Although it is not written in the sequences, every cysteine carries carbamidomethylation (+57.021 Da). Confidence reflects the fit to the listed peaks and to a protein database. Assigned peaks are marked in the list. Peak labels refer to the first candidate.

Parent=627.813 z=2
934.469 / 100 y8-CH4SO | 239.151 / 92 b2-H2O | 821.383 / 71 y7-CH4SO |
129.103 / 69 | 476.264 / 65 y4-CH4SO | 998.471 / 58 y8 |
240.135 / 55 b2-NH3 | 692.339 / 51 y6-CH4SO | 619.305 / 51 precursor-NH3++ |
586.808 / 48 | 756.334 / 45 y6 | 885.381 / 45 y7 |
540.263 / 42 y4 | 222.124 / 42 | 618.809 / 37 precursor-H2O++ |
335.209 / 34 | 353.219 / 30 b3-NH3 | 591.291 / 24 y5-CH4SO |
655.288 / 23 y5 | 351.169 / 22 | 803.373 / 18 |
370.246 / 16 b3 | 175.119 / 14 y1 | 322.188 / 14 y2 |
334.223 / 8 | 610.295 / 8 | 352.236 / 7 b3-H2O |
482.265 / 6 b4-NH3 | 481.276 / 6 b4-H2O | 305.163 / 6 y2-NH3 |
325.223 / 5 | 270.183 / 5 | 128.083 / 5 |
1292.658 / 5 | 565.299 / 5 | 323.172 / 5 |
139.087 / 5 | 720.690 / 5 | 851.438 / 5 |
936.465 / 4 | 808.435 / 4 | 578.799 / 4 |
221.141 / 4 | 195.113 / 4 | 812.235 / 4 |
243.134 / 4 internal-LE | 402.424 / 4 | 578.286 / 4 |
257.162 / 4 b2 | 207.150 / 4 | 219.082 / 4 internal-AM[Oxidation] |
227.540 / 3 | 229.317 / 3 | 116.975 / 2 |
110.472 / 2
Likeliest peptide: QKLETDAM[Oxidation]FR
Reliability: high
Formula: C53H87N15O18S
Share of listed intensity explained: 72%
Bonds covered: 7 of 9
From protein: Probable splicing factor YJU2B (YJU2B, P13994)
Protein positions: 139-148
Neutral mass: 1253.611 Da

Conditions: The specimen is from Homo sapiens. The sample was digested using trypsin. Precursors were fragmented using HCD.